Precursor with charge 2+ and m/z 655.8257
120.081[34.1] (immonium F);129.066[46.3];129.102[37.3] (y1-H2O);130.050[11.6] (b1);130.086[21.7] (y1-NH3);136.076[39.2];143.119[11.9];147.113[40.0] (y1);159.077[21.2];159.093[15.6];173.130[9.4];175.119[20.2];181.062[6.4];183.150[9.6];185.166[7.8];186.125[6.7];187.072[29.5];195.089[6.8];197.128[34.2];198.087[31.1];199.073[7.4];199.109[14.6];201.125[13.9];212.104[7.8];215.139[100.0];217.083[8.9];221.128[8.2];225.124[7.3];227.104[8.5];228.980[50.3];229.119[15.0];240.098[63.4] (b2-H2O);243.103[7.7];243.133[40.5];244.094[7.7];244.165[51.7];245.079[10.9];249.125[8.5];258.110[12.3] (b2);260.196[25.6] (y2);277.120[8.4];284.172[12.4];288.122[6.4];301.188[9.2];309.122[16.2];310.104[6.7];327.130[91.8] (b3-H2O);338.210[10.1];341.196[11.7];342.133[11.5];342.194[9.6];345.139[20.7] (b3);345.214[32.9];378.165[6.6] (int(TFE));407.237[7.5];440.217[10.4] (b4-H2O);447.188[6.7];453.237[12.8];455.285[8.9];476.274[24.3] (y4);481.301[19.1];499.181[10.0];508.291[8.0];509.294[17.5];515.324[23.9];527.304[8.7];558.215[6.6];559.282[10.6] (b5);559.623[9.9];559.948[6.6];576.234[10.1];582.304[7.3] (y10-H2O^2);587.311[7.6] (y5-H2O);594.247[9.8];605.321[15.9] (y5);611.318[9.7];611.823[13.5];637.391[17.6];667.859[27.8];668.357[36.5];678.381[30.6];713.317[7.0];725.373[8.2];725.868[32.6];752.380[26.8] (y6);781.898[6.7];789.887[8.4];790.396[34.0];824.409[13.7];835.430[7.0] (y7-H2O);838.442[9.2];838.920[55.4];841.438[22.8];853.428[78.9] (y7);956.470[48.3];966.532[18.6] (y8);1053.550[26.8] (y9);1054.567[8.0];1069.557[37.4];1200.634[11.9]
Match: [Acetyl]-SQSITFESEIK
Confidence: 99%
Modifications: acetylation on the N-terminus
Chemical formula: C57H91N13O22
Intensity explained: 30%
Backbone bonds with an ion: 9 of 10
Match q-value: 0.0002
Precursor neutral mass: 1309.637 Da
Order taken from the database: S8-E9
Probable second peptide in the scan: ELLDYYGITPK, 2+, precursor 656.34. Ions: b2 at 243.13 | y2 at 244.17 | y3 at 345.21 | y5 at 515.32 | y6 at 678.38 | y8 at 956.47 | y9 at 1069.56

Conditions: The digestion used trypsin. Fragmentation was carried out by HCD, with Orbitrap Exploris 480 as the instrument.